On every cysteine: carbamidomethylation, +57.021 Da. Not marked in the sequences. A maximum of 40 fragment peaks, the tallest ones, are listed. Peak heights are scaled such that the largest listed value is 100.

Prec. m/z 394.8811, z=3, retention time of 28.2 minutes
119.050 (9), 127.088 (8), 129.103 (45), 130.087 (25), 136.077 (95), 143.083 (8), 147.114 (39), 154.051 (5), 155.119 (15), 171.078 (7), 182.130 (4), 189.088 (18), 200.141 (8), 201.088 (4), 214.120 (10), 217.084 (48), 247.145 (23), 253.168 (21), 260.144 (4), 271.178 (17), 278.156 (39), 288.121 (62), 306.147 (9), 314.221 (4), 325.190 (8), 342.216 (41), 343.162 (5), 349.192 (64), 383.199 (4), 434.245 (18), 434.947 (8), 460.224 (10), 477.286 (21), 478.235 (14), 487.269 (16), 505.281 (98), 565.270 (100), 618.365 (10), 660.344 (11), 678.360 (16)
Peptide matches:
1. KAAAYLSEAMK	high, 99%
PTMs: none
Molecular formula: C52H87N13O16S
Calculated mass: 1181.6114 Da
Precursor mass error: +8.5 ppm
Backbone bonds with an ion: 9 of 10
Protein: Nuclear receptor-binding factor 2 (NRBF2, Q96F24)
Location: 36-46
Protein's organism: Homo sapiens
What each peak is:
119.050 9 ?
127.088 8 b3-H2O^2
129.103 45 y1-H2O
130.087 25 y1-NH3
136.077 95 imm Y
143.083 8 internal AA
147.114 39 y1
154.051 5 ?
155.119 15 ?
171.078 7 ?
182.130 4 b2-H2O
189.088 18 internal SE-CO
200.141 8 b2
201.088 4 internal EA
214.120 10 internal AAA
217.084 48 internal SE
247.145 23 ?
253.168 21 b3-H2O
260.144 4 y2-H2O
271.178 17 b3
278.156 39 y2
288.121 62 internal SEA
306.147 9 internal AAY
314.221 4 a4
325.190 8 b4-NH3
342.216 41 b4
343.162 5 ?
349.192 64 y3
383.199 4 ?
434.245 18 ?
434.947 8 ?
460.224 10 y4-H2O
477.286 21 a5
478.235 14 y4
487.269 16 b5-H2O
505.281 98 b5
565.270 100 y5
618.365 10 b6
660.344 11 y6-H2O
678.360 16 y6

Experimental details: The specimen is from Homo sapiens. The peptides come from proteins digested with trypsin. Fragmentation: HCD.